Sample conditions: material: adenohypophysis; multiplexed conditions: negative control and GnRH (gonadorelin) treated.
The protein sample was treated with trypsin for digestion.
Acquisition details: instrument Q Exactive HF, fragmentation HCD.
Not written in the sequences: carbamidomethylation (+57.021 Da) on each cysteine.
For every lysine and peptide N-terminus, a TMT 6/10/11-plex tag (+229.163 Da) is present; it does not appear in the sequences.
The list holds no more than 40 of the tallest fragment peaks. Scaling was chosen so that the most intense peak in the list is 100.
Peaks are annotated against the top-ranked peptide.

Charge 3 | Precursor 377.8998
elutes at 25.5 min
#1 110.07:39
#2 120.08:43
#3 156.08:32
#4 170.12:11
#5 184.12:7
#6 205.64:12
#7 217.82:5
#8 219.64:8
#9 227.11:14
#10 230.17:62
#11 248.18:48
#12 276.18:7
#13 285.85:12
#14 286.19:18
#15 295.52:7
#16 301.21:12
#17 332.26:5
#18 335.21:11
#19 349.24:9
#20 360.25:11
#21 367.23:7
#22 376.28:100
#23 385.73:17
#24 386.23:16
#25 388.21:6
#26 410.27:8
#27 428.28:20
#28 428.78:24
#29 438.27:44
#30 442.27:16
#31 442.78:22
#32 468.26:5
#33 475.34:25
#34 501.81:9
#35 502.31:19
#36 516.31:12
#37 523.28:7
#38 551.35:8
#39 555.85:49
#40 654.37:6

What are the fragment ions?
m/z 110.07: immonium H
m/z 156.08: y1
m/z 219.64: b2^2
m/z 227.11: y2
m/z 230.17: whole tag
m/z 276.18: b3^2
m/z 301.21: b1
m/z 410.27: a2
m/z 438.27: b2
m/z 468.26: y4
m/z 551.35: b3

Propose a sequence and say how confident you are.
1. AHLLLQAH | confident, 98%

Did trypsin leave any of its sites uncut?
None present.